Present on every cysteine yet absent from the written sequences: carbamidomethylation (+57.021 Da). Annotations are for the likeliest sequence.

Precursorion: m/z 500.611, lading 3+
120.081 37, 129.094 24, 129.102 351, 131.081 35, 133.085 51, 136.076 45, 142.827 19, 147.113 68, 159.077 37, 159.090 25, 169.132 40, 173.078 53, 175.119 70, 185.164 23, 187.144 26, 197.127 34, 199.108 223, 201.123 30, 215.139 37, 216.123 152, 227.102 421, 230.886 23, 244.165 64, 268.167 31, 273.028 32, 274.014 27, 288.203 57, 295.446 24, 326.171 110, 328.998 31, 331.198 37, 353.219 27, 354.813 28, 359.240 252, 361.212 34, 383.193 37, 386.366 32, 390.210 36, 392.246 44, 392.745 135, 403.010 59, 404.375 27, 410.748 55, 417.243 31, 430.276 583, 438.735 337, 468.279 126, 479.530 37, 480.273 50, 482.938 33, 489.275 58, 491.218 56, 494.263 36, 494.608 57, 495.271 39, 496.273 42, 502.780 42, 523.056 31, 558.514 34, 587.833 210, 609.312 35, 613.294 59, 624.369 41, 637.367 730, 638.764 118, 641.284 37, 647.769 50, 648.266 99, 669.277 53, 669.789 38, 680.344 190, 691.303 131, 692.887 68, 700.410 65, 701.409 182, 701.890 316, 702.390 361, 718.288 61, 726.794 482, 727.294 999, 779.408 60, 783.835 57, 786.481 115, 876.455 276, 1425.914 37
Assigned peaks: {"y(11)^2+": 637.367, "b(2)": 227.102, "y(12)^2+ 13C": 702.390, "y(1)-H2O": 129.102, "y(7)^2+": 438.735, "y(12)^2+": 701.890, "y(7)": 876.455, "a(2)": 199.108, "y(10)^2+": 587.833, "y(5)": 680.344, "a(5)": 468.279, "b(3)": 326.171, "y(1)": 147.113, "y(12)-H2O^2+": 692.887, "y(2)": 244.165, "y(6)": 779.408, "p-H2O^3+": 494.608, "b(8)^2+": 410.748, "imm Y": 136.076, "b(5)": 496.273, "y(8)^2+": 502.780, "b(6)": 624.369, "b(9)-NH3^2+": 495.271, "b(4)": 383.193, "y(3)": 331.198, "y(4)": 494.263, "y(6)^2+": 390.210, "b(7)^2+": 361.212, "imm W": 159.090}
ID: PEVGLKPVWYSPK (confidence 99%)
Molecular formula: C73H110N16O18; Matched intensity: 47%

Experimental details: Source organism: Homo sapiens. Fragmented using HCD.